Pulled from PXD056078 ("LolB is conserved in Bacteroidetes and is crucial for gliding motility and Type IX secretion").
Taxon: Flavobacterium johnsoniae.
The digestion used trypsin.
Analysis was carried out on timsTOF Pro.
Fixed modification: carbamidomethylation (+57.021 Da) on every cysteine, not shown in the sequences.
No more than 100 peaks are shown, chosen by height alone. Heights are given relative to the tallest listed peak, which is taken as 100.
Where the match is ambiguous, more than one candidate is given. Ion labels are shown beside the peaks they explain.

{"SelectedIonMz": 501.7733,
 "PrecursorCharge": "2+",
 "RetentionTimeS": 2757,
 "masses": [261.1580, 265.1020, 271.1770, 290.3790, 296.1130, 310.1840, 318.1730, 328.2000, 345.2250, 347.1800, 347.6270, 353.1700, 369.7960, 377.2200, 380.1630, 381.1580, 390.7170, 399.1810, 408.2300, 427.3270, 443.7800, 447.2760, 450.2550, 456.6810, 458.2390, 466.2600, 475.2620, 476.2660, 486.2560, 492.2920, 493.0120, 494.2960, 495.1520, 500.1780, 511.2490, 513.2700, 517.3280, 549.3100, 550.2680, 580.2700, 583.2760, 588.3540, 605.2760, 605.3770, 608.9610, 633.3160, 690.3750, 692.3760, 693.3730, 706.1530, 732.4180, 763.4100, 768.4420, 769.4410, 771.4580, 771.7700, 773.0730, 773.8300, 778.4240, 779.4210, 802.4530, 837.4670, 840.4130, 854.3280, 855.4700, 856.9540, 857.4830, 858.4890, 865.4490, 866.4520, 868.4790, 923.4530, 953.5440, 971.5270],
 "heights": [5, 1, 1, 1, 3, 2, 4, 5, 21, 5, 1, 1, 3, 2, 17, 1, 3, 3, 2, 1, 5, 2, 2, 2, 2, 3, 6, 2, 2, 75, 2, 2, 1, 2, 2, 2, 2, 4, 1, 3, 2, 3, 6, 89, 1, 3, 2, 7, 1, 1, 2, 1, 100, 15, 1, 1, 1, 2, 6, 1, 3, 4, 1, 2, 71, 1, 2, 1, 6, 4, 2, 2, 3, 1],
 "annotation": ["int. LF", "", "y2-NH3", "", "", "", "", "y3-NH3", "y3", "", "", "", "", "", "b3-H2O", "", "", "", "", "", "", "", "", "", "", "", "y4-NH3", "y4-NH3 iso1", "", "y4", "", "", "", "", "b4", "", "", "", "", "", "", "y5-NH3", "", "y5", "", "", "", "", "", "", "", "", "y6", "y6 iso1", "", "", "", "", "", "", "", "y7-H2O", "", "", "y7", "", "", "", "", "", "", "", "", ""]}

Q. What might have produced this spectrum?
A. FSYLFGLR
Reliability: 0.99
Also possible: n/a

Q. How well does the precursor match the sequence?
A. m/z calculated: 501.7740. Resulting error: -1.4 ppm.

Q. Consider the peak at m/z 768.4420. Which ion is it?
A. That peak, m/z 768.4420, is y6: the last 6 residues (YLFGLR), charge 1+.

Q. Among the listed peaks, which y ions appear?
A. y3, y4, y5, y6 and y7.